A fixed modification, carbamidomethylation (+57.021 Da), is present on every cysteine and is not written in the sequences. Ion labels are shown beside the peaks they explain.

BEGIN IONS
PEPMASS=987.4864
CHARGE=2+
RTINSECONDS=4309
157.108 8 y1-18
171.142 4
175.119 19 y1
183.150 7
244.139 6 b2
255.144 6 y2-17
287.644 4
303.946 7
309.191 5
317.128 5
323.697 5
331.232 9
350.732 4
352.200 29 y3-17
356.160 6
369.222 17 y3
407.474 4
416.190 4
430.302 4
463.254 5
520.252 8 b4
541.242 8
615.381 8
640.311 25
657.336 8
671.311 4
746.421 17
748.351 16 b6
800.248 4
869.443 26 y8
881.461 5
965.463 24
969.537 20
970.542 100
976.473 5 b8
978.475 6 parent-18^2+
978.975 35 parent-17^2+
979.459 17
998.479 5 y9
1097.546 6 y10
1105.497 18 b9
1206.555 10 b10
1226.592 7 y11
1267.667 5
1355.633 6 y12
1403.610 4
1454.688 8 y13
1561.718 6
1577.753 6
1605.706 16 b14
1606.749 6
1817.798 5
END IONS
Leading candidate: RSFEVEEVETPNSTPPR (firm, 99%)
Chemical formula: C84H132N24O31
Calculated mass: 1972.9490 Da
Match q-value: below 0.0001
Protein: Septin-9 (SEPTIN9, Q9UHD8)
Residues: 29-45
Species: Homo sapiens
Observed mass: 1972.958 Da
Residues the ladder does not order: R1-S2, F3-E4, P11-T14

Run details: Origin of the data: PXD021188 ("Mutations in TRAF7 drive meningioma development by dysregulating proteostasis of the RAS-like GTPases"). The sample analysed here came from Homo sapiens. Sample conditions: material: primary meningeal cells; extract: tryptic digest, total proteome. The peptides come from proteins digested with trypsin. Recorded on Q Exactive HF.